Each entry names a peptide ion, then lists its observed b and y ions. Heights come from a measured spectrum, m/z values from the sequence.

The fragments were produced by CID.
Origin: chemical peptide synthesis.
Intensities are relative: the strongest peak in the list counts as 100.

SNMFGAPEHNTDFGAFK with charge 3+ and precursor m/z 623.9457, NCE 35
202.082|6 (b2)
333.123|8 (b3)
480.191|5 (b4)
518.746|3 (y9^2)
569.308|3 (y5)
583.267|2 (y10^2)
608.250|3 (b6)
631.794|26 (y11^2)
667.312|9 (y12^2)
695.823|100 (y13^2)
769.357|97 (y14^2)
834.877|70 (y15^2)

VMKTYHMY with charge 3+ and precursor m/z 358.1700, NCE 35
182.081|12 (y1)
231.116|5 (b2)
313.122|6 (y2)
380.694|10 (b6^2)
421.697|20 (y6^2)
446.214|13 (b7^2)
487.217|100 (y7^2)
714.292|4 (y5)
760.381|1 (b6)

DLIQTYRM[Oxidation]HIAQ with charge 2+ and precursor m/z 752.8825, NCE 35
229.118|2 (b2)
331.198|1 (y3)
342.202|2 (b3)
468.257|2 (y4)
470.261|1 (b4)
571.309|3 (b5)
582.285|7 (y9^2)
587.787|79 (b9^2)
615.292|2 (y5)
638.827|8 (y10^2)
644.329|86 (b10^2)
679.848|100 (b11^2)
695.369|9 (y11^2)
734.372|16 (b6)
771.393|5 (y6)
890.473|5 (b7)
934.456|6 (y7)
1035.504|8 (y8)
1037.508|7 (b8)
1163.563|6 (y9)
1174.567|16 (b9)
1287.651|2 (b10)
1358.688|3 (b11)

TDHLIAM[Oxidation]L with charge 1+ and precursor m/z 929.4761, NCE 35
350.174|4 (y3)
354.141|20 (b3)
463.258|3 (y4)
467.225|51 (b4)
576.343|6 (y5)
580.309|100 (b5)
651.346|85 (b6)
713.401|35 (y6)
798.381|91 (b7)

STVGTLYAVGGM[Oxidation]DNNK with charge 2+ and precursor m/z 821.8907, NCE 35
261.156|1 (y2)
375.199|3 (y3)
446.225|2 (b5)
490.226|6 (y4)
542.740|2 (y10^2)
559.309|5 (b6)
637.261|7 (y5)
649.806|2 (y12^2)
678.317|8 (y13^2)
694.282|40 (y6)
722.372|11 (b7)
727.851|16 (y14^2)
751.304|100 (y7)
778.375|3 (y15^2)
793.409|14 (b8)
850.372|39 (y8)
892.477|16 (b9)
921.409|43 (y9)
949.499|11 (b10)
1006.520|2 (b11)
1084.473|50 (y10)
1153.556|5 (b12)
1197.557|11 (y11)
1268.583|4 (b13)
1298.604|3 (y12)
1355.626|6 (y13)
1382.626|4 (b14)
1496.669|6 (b15)

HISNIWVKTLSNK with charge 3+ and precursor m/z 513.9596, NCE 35
147.113|1 (y1)
226.616|4 (b4^2)
251.150|31 (b2)
261.156|4 (y2)
338.182|3 (b3)
345.711|14 (y6^2)
348.188|12 (y3)
376.198|16 (b6^2)
395.245|10 (y7^2)
425.732|5 (b7^2)
452.225|14 (b4)
461.272|12 (y4)
488.285|18 (y8^2)
489.780|2 (b8^2)
540.303|9 (b9^2)
544.827|9 (y9^2)
562.320|60 (y5)
565.309|67 (b5)
596.846|4 (b10^2)
601.848|3 (y10^2)
640.362|3 (b11^2)
645.364|100 (y11^2)
690.414|45 (y6)
697.383|16 (b12^2)
701.906|79 (y12^2)
751.389|33 (b6)
789.483|31 (y7)
850.457|38 (b7)
975.562|12 (y8)
978.552|2 (b8)

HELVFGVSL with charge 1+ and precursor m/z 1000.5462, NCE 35
380.193|3 (b3)
479.261|15 (b4)
522.292|2 (y5)
621.361|2 (y6)
626.330|17 (b5)
683.351|19 (b6)
734.445|4 (y7)
782.420|100 (b7)
869.452|36 (b8)

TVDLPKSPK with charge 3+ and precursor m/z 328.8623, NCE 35
201.123|14 (b2)
278.676|3 (y5^2)
316.150|2 (b3)
335.218|5 (y6^2)
392.732|100 (y7^2)
442.266|25 (y8^2)
556.345|6 (y5)

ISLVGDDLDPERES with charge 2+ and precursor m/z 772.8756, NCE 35
314.207|5 (b3)
391.194|6 (y3)
413.276|10 (b4)
470.297|2 (b5)
520.236|2 (y4)
585.324|4 (b6)
616.276|10 (y11^2)
617.289|100 (y5)
655.833|11 (b12^2)
672.818|15 (y12^2)
700.351|8 (b7)
716.334|6 (y13^2)
720.354|43 (b13^2)
732.316|32 (y6)
813.435|8 (b8)
845.400|13 (y7)
928.462|53 (b9)
960.427|14 (y8)
1075.454|13 (y9)
1132.475|82 (y10)
1154.558|4 (b11)
1231.544|17 (y11)
1310.659|8 (b12)
1344.628|3 (y12)
1431.660|1 (y13)

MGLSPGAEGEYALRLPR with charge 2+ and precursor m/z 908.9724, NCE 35
272.172|7 (y2)
302.153|4 (b3)
385.256|12 (y3)
389.185|5 (b4)
486.238|4 (b5)
509.296|2 (y8^2)
537.806|32 (y9^2)
541.357|11 (y4)
543.260|5 (b6)
602.328|5 (y10^2)
614.297|4 (b7)
637.846|16 (y11^2)
654.441|5 (y5)
666.357|12 (y12^2)
714.883|100 (y13^2)
716.848|4 (b14^2)
725.478|14 (y6)
743.339|12 (b8)
758.399|44 (y14^2)
773.390|5 (b15^2)
800.361|5 (b9)
814.941|11 (y15^2)
821.917|4 (b16^2)
843.452|18 (y16^2)
888.541|53 (y7)
929.403|7 (b10)
1017.584|4 (y8)
1074.605|53 (y9)
1092.467|4 (b11)
1163.504|5 (b12)
1203.648|5 (y10)
1274.685|4 (y11)
1276.588|5 (b13)
1331.707|5 (y12)
1428.759|11 (y13)
1432.689|19 (b14)
1545.773|16 (b15)
1642.826|11 (b16)

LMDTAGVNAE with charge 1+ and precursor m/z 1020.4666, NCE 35
360.159|3 (b3)
432.209|1 (y4)
461.206|2 (b4)
489.230|9 (y5)
532.244|6 (b5)
560.267|9 (y6)
589.265|7 (b6)
661.315|8 (y7)
688.333|86 (b7)
776.342|10 (y8)
802.376|37 (b8)
873.413|100 (b9)

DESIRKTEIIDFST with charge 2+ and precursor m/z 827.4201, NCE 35
245.077|3 (b2)
332.109|5 (b3)
354.166|2 (y3)
445.193|2 (b4)
469.193|3 (y4)
480.243|4 (b8^2)
536.785|7 (b9^2)
582.277|6 (y5)
593.327|22 (b10^2)
601.294|12 (b5)
605.327|2 (y10^2)
650.841|100 (b11^2)
661.869|2 (y11^2)
695.361|4 (y6)
705.385|16 (y12^2)
724.375|36 (b12^2)
729.389|16 (b6)
767.891|42 (b13^2)
769.907|51 (y13^2)
925.451|2 (y8)
959.479|15 (b8)
1053.546|3 (y9)
1072.563|24 (b9)
1185.647|29 (b10)
1209.647|1 (y10)
1300.674|14 (b11)

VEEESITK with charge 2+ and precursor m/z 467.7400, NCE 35
147.113|2 (y1)
229.118|38 (b2)
248.160|3 (y2)
353.685|1 (y6^2)
358.161|6 (b3)
361.245|3 (y3)
418.206|3 (y7^2)
448.277|8 (y4)
487.203|3 (b4)
574.235|3 (b5)
577.319|11 (y5)
706.362|100 (y6)
788.367|2 (b7)
835.404|15 (y7)